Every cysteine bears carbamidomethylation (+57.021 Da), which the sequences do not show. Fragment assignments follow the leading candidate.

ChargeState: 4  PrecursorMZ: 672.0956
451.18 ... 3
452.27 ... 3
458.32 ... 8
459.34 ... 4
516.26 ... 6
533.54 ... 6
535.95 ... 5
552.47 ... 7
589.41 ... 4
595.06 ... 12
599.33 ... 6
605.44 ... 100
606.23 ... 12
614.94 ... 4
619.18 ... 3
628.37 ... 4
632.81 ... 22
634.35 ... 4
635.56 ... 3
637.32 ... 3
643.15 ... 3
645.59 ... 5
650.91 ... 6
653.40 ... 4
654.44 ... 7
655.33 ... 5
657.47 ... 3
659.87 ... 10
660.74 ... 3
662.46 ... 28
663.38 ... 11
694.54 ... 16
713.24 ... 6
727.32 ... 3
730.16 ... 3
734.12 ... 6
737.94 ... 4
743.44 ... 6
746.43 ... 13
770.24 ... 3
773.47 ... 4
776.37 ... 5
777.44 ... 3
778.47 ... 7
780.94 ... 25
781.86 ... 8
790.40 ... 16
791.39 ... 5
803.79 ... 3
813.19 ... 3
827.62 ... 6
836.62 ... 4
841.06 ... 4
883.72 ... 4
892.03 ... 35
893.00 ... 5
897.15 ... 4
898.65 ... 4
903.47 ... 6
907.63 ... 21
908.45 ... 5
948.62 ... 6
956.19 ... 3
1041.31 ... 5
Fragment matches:
ion	m/z
y4	458.32
y5	605.44
y6	662.46
y7	790.40
b15++	746.43
b17++	892.03
y6 isotope	663.38
y7 isotope	791.39
Candidate sequences:
* IAAVNADEHQSLGGQYQIQGFPTIK [0.90]
Mods: none
Formula: C119H185N33O38
Matched intensity: 39%
Observed mass: 2684.353 Da

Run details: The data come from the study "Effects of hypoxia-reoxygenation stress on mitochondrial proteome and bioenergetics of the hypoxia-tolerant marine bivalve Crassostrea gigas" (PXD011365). Derived from Magallana gigas. The sample: material: gill mitochondria; extract: phosphoprotein-enriched mitochondrial proteins. Proteins were cut into peptides with trypsin. Fragment masses are of low resolution, good to about 0.5 m/z.